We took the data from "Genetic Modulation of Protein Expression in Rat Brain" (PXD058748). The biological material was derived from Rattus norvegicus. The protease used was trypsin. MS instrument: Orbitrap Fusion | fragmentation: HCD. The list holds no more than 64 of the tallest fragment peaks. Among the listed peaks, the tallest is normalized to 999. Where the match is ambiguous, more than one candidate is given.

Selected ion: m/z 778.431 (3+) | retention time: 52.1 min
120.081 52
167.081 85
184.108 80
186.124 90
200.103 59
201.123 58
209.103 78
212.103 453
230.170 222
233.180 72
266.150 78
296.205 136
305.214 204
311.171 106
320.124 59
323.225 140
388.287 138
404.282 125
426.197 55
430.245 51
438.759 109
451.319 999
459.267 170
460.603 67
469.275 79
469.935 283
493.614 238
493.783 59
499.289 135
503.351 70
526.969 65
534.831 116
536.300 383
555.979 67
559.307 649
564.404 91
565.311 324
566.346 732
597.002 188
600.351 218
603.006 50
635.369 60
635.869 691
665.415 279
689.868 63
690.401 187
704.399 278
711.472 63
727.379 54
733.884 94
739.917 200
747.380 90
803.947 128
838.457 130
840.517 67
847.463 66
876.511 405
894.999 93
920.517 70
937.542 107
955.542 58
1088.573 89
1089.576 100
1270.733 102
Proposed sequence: [+304.2071]-VVYRDPTQDDEFLK[+304.2071]
Confidence: 90%
PTMs: a TMTpro tag on the N-terminus and a TMTpro tag on K14 | Calculated mass: 2332.2560 Da | Matched intensity: 20% | Bonds covered: 8 of 13 | Precursor neutral mass: 2332.271 Da
Fragment ions:
imm(F)	120.081
intact tag	305.214
b1	404.282
y1	451.319
b5^2	469.275
b2	503.351
y2	564.404
b9^2	689.868
y3	711.472
b10^2	747.380
y4	840.517
b5-NH3	920.517
b5	937.542
y5	955.542